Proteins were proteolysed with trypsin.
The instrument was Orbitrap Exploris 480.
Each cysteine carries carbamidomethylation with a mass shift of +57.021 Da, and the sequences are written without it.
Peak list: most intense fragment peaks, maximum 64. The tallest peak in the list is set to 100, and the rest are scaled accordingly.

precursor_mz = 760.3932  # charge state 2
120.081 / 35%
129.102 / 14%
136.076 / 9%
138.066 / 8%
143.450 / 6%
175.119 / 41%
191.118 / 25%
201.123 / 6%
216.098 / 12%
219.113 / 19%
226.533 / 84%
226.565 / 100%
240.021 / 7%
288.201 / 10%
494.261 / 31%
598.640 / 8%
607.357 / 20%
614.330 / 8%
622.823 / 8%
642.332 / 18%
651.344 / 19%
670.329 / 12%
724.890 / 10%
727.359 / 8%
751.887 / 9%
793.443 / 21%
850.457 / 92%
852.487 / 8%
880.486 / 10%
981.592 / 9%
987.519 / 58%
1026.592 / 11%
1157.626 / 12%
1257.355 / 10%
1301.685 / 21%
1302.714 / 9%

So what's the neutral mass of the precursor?
From (m/z − 1.00728) × 2 we get 1518.772 Da.

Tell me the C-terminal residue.
It is arginine (R).

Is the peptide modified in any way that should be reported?
No, nothing to report.

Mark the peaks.
120.08 → imm F
175.12 → y1
191.12 → a2
219.11 → b2
288.20 → y2
494.26 → y8^2
607.36 → y5
622.82 → y11^2
642.33 → y12-18^2
651.34 → y12^2
670.33 → b7
727.36 → b8
751.89 → precursor-17^2
793.44 → y6
850.46 → y7
987.52 → y8
1157.63 → y10
1301.69 → y12

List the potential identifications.
AFGSGLHGWAFTLR
Probability: 99%

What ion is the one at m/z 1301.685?
m/z 1301.685 represents y12, namely the last 12 residues (GSGLHGWAFTLR), charge 1+.

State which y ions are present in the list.
y1, y2, y5, y6, y7, y8, y10, y11 and y12.

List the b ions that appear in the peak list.
b2, b7 and b8.